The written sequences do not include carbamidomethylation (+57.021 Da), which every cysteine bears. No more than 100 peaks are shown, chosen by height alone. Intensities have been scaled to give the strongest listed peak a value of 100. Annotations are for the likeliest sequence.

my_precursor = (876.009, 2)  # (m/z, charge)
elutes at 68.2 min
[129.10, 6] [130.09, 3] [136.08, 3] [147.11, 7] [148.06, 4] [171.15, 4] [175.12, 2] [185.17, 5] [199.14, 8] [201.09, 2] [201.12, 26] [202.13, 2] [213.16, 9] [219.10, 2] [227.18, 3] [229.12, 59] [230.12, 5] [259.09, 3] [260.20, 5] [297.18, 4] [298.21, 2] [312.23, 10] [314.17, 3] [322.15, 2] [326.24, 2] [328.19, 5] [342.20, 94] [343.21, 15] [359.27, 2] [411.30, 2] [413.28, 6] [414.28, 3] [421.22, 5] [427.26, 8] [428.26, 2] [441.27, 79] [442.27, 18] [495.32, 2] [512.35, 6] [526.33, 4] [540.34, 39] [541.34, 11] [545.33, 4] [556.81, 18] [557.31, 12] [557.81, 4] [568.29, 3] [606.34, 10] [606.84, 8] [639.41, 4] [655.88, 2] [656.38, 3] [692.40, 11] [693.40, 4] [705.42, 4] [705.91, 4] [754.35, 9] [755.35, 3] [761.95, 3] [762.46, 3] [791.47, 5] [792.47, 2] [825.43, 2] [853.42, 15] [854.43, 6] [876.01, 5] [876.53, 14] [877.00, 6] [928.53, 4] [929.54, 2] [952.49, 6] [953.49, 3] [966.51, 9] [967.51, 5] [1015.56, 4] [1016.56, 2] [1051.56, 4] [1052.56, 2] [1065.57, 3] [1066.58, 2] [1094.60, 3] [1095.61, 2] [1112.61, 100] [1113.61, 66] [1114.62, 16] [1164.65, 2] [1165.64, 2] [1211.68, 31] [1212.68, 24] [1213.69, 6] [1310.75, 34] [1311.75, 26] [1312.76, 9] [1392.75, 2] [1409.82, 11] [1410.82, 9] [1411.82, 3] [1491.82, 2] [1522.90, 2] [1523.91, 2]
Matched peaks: 147.11 y1 | 260.20 y2 | 359.27 y3 | 545.33 y5 | 692.40 y6 | 791.47 y7 | 928.53 y8 | 1015.56 y9 | 1112.61 y10 | 556.81 y10++ | 1211.68 y11 | 606.34 y11++ | 1310.75 y12 | 655.88 y12++ | 1409.82 y13 | 705.42 y13++ | 1522.90 y14 | 761.95 y14++ | 229.12 b2 | 342.20 b3 | 441.27 b4 | 540.34 b5 | 639.41 b6 | 1392.75 b13 | 1491.82 b14 | 129.10 y1-H2O | 130.09 y1-NH3 | 1094.60 y10-H2O | 201.12 a2 | 413.28 a4 | 512.35 a5 | 876.01 precursor++ | 171.15 int. VV-CO | 185.17 int. LV-CO | 199.14 int. VV | 213.16 int. LV | 227.18 int. IL | 298.21 int. VVV | 312.23 int. LVV | 322.15 int. PSH | 326.24 int. ILV | 411.30 int. LVVV | 421.22 int. VPSH | 568.29 int. PSHVF | 202.13 a2 iso1 | 230.12 b2 iso1 | 343.21 b3 iso1 | 414.28 a4 iso1 | 442.27 b4 iso1 | 541.34 b5 iso1 | 557.31 y10++ iso1 | 557.81 y10++ iso2 | 606.84 y11++ iso1 | 656.38 y12++ iso1 | 693.40 y6 iso1 | 705.91 y13++ iso1 | 762.46 y14++ iso1 | 792.47 y7 iso1 | 929.54 y8 iso1 | 1016.56 y9 iso1 | 1095.61 y10-H2O iso1 | 1113.61 y10 iso1 | 1114.62 y10 iso2 | 1212.68 y11 iso1 | 1213.69 y11 iso2 | 1311.75 y12 iso1 | 1312.76 y12 iso2 | 1410.82 y13 iso1 | 1411.82 y13 iso2 | 1523.91 y14 iso1
Suggested sequence: DILVVVPSHVFGEVLK (confidence 99%)
Explained intensity: 87% | Bond coverage: 13 of 15 | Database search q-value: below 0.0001 | Precursor neutral mass: 1750.003 Da | Order not shown by the fragments: D1-I2, G12-E13

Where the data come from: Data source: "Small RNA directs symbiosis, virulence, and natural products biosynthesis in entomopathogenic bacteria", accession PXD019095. Source organism: Photorhabdus laumondii. Digestion of the proteins employed trypsin. Instrument used: Q Exactive.